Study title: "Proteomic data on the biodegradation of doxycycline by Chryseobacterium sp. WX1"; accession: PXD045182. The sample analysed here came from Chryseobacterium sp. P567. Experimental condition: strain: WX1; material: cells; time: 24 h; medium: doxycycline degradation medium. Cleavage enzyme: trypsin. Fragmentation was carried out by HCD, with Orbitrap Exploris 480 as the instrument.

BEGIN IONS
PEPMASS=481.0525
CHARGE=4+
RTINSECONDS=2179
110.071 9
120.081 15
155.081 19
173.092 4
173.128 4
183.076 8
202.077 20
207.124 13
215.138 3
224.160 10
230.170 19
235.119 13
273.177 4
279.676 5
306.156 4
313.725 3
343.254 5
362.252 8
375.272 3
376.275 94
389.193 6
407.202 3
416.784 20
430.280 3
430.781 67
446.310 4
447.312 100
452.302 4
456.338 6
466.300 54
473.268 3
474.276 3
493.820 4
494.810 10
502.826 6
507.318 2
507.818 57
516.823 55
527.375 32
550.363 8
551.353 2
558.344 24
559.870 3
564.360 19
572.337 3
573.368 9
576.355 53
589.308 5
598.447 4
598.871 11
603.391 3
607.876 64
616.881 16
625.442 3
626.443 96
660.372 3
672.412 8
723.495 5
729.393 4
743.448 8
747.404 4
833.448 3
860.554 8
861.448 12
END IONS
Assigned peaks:
* 110.071 = H immonium
* 155.081 = int. AT-H2O
* 173.092 = int. AT
* 207.124 = int. PH-CO
* 215.138 = int. TL
* 224.160 = y(2)^2
* 230.170 = whole tag
* 235.119 = int. PH
* 279.676 = y(3)-H2O^2
* 306.156 = int. PHA
* 343.254 = b(1)
* 376.275 = y(1)
* 407.202 = int. PHAT
* 430.781 = b(6)^2
* 447.312 = y(2)
* 456.338 = b(2)
* 466.300 = b(7)^2
* 507.818 = b(8)-H2O^2
* 516.823 = b(8)^2
* 527.375 = b(3)
* 558.344 = y(3)-H2O
* 564.360 = b(9)-H2O^2
* 573.368 = b(9)^2
* 576.355 = y(3)
* 598.447 = a(4)
* 607.876 = b(10)-H2O^2
* 616.881 = b(10)^2
* 626.443 = b(4)
* 672.412 = y(4)-NH3
* 723.495 = b(5)
* 860.554 = b(6)
Top candidate: (+229.16)-LLAVPHATLSIEAK(+229.16)
Match probability: 99%
Mods: a TMT 6/10/11-plex tag on the N-terminus and a TMT 6/10/11-plex tag on K14; Calculated mass: 1920.1814 Da; Mass error: -0.3 ppm; Cleavages seen: 13 of 13; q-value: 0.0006